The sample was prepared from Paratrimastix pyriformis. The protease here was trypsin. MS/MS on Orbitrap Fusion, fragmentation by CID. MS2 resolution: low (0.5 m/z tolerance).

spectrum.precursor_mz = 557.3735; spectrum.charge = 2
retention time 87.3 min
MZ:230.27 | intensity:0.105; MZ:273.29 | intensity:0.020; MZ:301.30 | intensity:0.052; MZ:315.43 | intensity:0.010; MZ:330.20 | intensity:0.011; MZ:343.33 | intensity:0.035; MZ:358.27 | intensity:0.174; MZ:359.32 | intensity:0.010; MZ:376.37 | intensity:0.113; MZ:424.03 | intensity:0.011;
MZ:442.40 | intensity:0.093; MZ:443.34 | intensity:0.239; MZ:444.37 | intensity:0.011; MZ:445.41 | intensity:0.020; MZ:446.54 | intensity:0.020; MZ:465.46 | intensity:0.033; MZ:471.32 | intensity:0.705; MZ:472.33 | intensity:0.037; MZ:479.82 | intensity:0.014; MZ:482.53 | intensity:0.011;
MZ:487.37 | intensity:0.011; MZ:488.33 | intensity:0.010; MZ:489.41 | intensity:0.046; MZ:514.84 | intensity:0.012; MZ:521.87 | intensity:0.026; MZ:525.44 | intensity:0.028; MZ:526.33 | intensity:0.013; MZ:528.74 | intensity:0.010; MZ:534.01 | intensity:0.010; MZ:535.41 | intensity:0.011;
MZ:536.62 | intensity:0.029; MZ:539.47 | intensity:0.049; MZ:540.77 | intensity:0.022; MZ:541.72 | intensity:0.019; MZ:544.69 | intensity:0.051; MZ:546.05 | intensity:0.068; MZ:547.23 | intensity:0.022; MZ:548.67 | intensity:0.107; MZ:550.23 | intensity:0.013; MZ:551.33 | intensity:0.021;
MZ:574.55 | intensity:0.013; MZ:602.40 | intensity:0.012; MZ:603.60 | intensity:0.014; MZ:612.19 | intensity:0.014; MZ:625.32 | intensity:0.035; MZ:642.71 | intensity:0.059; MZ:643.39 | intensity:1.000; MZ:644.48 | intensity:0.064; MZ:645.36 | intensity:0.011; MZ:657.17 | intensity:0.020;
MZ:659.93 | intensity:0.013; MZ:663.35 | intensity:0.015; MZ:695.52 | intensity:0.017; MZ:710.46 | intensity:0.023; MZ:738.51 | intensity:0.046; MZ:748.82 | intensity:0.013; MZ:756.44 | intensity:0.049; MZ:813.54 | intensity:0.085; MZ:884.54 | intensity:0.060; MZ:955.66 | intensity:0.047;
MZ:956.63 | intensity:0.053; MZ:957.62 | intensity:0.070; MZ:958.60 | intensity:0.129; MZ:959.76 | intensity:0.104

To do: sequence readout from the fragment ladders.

Taking the precursor at m/z 557.3735 with its charge of 2+, we get a neutral mass of 1112.732 Da.

y series, C-terminal end first, starting from the mass of water plus a proton (19.018):
y1 376.37: +357.35 = K(+229.16)
y2 489.41: +113.04 = L/I
y4 643.39: +153.98 = perhaps G + P (order unknown)
y6 813.54: +170.15 = perhaps A + V, or G + L/I (order unknown)
From the last y ion to the whole peptide (MH+): 300.20 = A with the terminal +229.16

From a start of one proton (1.007), the b ions read from the N-terminal end:
b1 301.30: +300.29 = A with the terminal +229.16
b2 358.27: +56.97 = G
b3 471.32: +113.05 = L/I
b5 625.32: +154.00 = perhaps G + P (order unknown)
b6 738.51: +113.19 = L/I
From the end of the b ladder to the whole peptide (MH+, less water): 357.22 = K(+229.16)

That gives [TMT6plex]-AGL[gap 154.00]LK[TMT6plex]; these steps do not settle the rest. I and L are not distinguished.

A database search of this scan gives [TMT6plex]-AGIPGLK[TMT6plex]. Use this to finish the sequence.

The gap of 154.00 is PG, calculated 154.074.
Peptide mass: 1112.732 Da (calculated).

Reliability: 0.90
Alternative assignments: [TMT6plex]-AGLPGLK[TMT6plex] [0.10]
Peak labels for the leading candidate:
ion	m/z
b1	301.30
b2	358.27
y1	376.37
a3	443.34
b3	471.32
y2	489.41
precursor-H2O^2	548.67
b5	625.32
y4	643.39
y4 iso1	644.48
a6	710.46
b6	738.51
y6	813.54